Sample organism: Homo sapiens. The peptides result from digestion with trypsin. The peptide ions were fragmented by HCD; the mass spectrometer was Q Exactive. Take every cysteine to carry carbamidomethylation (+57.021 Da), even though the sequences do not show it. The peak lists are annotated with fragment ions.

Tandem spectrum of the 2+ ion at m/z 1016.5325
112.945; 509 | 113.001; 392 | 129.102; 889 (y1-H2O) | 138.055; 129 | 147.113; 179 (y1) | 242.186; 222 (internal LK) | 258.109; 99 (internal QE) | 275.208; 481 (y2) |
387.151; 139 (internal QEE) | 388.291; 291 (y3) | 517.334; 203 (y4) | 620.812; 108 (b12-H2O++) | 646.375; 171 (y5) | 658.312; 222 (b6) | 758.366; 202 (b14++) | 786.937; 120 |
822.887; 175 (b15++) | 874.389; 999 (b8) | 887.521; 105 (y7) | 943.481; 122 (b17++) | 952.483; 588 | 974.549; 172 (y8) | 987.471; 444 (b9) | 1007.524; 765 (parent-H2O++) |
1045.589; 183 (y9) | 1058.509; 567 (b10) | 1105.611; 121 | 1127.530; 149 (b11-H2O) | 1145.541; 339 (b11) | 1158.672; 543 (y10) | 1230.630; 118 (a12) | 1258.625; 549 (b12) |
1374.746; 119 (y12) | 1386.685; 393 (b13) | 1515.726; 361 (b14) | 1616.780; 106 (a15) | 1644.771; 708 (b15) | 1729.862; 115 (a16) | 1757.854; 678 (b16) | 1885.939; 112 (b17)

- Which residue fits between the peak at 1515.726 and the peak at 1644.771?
  They sit 129.045 apart, and that matches glutamate (E) (residue mass 129.043).

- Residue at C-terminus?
  K, that is, lysine.

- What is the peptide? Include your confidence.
  VASERDTDIASLQEELKK
Assignment confidence: 99%

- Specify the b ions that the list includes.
  b6, b8, b9, b10, b11, b12, b13, b14, b15, b16 and b17.

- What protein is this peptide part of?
  Sarcolemmal membrane-associated protein (SLMAP, Q14BN4), residues 594 to 611.

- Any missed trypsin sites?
  The missed-cleavage count is 2, with no cut after R5 and K17.